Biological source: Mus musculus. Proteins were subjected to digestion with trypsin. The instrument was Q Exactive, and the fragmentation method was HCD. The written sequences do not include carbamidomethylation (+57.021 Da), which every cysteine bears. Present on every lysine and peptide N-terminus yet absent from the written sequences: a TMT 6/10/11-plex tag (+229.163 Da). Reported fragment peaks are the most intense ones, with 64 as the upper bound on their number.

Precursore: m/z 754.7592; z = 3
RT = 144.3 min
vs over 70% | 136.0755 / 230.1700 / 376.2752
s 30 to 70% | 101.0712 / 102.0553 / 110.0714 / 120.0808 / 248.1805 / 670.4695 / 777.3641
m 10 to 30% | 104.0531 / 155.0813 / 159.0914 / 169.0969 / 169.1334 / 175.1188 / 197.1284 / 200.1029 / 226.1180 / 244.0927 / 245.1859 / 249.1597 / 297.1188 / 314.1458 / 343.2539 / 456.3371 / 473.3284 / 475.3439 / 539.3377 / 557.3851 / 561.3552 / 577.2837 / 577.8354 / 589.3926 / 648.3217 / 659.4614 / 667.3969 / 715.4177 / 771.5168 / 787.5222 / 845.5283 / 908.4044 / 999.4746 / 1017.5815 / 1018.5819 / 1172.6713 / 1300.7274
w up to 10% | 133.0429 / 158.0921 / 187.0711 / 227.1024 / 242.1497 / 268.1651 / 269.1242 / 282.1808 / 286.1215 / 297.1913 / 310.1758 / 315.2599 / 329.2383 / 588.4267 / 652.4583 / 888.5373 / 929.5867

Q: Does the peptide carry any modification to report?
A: None.

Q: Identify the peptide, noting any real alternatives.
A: IITITGTQDQIQNAQYLL
Estimated confidence: 99%
Next best: none

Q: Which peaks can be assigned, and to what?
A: imm. Q at 101.0712; imm. Y at 136.0755; tag ion at 230.1700; y2 at 245.1859; QNA internal at 314.1458; a1 at 315.2599; b1 at 343.2539; b2 at 456.3371; b3 at 557.3851; b4-H2O at 652.4583; b4 at 670.4695; b5 at 771.5168; b7 at 929.5867; b9 at 1172.6713; b10 at 1300.7274

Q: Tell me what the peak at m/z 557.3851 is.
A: m/z 557.3851 is identified as b3, representing the first 3 residues (IIT), charge 1+.